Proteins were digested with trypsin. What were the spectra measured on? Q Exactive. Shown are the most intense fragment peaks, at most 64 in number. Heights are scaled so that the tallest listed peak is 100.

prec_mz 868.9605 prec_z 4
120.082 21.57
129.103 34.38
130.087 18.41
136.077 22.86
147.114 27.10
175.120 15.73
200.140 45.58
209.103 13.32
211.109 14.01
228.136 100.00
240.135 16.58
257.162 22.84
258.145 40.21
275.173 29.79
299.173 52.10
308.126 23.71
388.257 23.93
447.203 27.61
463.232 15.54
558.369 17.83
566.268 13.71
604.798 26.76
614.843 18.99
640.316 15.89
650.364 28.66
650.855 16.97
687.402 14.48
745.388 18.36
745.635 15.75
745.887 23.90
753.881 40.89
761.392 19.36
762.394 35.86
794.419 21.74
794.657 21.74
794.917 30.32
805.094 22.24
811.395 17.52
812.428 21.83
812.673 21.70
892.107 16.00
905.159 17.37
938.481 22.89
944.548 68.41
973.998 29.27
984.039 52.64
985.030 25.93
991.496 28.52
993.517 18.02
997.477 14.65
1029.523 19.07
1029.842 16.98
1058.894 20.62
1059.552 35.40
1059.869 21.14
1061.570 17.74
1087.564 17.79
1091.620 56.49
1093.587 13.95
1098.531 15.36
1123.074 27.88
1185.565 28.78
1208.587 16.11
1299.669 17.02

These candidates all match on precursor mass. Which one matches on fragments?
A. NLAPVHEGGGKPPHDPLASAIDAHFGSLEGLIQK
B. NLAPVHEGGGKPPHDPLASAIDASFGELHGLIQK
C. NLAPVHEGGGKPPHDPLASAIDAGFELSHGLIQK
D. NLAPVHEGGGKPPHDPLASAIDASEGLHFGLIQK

Answer: A

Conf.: very strong, 99%
Peak assignments: [(120.082, "imm(F)"), (129.103, "y1-H2O"), (130.087, "y1-NH3"), (147.114, "y1"), (200.140, "a2"), (209.103, "int. AH"), (211.109, "b2-NH3"), (228.136, "b2"), (257.162, "y2-H2O"), (258.145, "y2-NH3"), (275.173, "y2"), (299.173, "b3"), (388.257, "y3"), (447.203, "int. PPHD"), (463.232, "int. PVHE"), (558.369, "y5"), (614.843, "y11++"), (650.364, "y12++"), (687.402, "y6"), (753.881, "b15++"), (761.392, "b7"), (794.419, "y31++++"), (805.094, "y23+++"), (944.548, "y9"), (984.039, "y19++"), (991.496, "b30+++"), (993.517, "y29+++"), (1058.894, "y31+++"), (1087.564, "b22++"), (1091.620, "y10"), (1123.074, "b23++")]